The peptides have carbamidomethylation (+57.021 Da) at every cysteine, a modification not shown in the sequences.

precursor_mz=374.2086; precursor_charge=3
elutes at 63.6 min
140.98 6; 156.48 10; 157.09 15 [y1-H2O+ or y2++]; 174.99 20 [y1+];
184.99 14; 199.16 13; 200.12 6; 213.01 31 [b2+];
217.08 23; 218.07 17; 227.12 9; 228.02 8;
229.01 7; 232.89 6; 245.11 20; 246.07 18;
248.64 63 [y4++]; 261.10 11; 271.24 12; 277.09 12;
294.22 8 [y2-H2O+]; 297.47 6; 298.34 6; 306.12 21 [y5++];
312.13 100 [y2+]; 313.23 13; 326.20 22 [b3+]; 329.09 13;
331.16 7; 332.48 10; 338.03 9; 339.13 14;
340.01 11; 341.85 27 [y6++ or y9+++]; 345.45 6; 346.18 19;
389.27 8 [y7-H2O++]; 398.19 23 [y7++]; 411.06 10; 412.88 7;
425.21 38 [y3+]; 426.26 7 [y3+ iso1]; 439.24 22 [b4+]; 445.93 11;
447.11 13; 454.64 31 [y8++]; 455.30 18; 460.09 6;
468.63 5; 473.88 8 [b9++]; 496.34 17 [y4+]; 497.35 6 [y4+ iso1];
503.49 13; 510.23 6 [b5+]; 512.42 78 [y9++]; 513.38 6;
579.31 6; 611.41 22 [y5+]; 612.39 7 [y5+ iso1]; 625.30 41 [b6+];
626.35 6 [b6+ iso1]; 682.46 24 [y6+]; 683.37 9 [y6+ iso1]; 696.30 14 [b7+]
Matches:
1) PDLIADALHR, very high
Mods: none
Molecular formula: C49H81N15O15
Theoretical neutral mass: 1119.6037 Da
Cleavages seen: 9 of 9
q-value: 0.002
Cleavage: one end was not made by the enzyme
Order not shown by the fragments: none

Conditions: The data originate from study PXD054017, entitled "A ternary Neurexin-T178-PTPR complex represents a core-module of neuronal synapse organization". The study covers Mus musculus and Rattus norvegicus. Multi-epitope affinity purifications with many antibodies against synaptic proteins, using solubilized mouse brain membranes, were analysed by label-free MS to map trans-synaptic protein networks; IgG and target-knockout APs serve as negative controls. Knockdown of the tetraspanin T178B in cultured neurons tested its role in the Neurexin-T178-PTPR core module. Conditions of this sample: material: brain membrane fraction; treatment: affinity purification with anti-NRX1-3; method: Orbitrap Elite, CID top10. The digest was prepared with trypsin. Fragmentation type: CID. Fragment m/z values are accurate only to about 0.5.